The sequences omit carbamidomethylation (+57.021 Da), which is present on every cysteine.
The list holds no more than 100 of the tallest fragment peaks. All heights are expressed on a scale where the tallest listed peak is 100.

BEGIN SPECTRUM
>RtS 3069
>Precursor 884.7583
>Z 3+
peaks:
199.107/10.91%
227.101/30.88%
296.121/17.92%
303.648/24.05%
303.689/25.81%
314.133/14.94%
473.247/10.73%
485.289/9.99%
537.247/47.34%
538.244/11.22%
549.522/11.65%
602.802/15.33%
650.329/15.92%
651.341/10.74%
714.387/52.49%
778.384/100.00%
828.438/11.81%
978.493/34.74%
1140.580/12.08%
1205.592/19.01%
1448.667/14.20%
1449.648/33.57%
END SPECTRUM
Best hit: KVWAFLGDGETDEPESLGAIGM(ox)ASR
Match probability: 0.90
Monoisotopic mass: 2651.2537 Da
Explained intensity: 70%
Cleavages seen: 7 of 24
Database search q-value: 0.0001
Order not shown by the fragments: K1-A4, F5-T11, D12-E13, P14-E15, S16-L17, G18-A19, G21-R25
Fragment ions: 199.107 (int EP-CO), 227.101 (int EP), 296.121 (int PES-H2O), 314.133 (int PES), 473.247 (y5-CH4SO), 485.289 (b4), 537.247 (y5), 602.802 (b11^2), 650.329 (y6), 714.387 (y8-CH4SO), 778.384 (y8), 978.493 (y10), 1448.667 (b13)

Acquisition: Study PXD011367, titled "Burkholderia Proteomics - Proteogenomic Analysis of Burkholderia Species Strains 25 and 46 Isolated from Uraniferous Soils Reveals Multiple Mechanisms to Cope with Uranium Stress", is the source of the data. Organism: Burkholderia sp. H5.7(2011). Sample conditions: strain: SRS-46; genome: SAMN08567954; material: cells; treatment: untreated (no uranium); dose: 0 µM uranium; time: 1 day; medium: 4 M medium with 0.04% yeast extract. Protease: trypsin. Which instrument? Q Exactive.